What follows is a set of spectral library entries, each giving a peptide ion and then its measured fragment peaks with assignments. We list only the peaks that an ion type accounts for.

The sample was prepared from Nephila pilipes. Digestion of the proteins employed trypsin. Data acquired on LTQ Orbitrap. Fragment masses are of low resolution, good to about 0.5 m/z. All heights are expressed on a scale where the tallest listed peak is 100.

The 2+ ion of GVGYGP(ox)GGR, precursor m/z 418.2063
129.09	10	a2
157.09	13	b2
214.11	5	b3
271.17	3	y3-H2O
340.12	23	y7++
349.17	18	a4
402.26	31	y4
403.26	1	y4 M+1
406.24	9	a5
409.33	58	parent-H2O++
434.27	15	b5
435.24	1	b5 M+1
459.26	86	y5
622.38	14	y6
679.36	100	y7
680.33	6	y7 M+1
Probability correct: 90%

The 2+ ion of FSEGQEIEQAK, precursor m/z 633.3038
207.15	5	a2
217.21	10	b2-H2O
218.14	8	y2
234.99	10	b2
346.23	31	y3
364.23	4	b3
457.20	17	y4-H2O
475.17	74	y4
476.22	8	y4 M+1
516.27	27	y9++
549.35	18	b5
560.00	22	y10++
588.32	49	y5
589.38	7	y5 M+1
624.48	81	parent-H2O++
660.20	24	b6-H2O
678.21	11	b6
699.33	10	y6-H2O
717.43	66	y6
828.41	7	y7-NH3
845.47	20	y7
885.50	7	y8-NH3
902.40	100	y8
920.26	20	b8
1013.53	5	y9-H2O
1030.43	5	b9-H2O
1031.49	61	y9
1048.41	19	b9
1101.57	15	b10-H2O or y10-NH3
1119.48	26	b10
Probability correct: 99%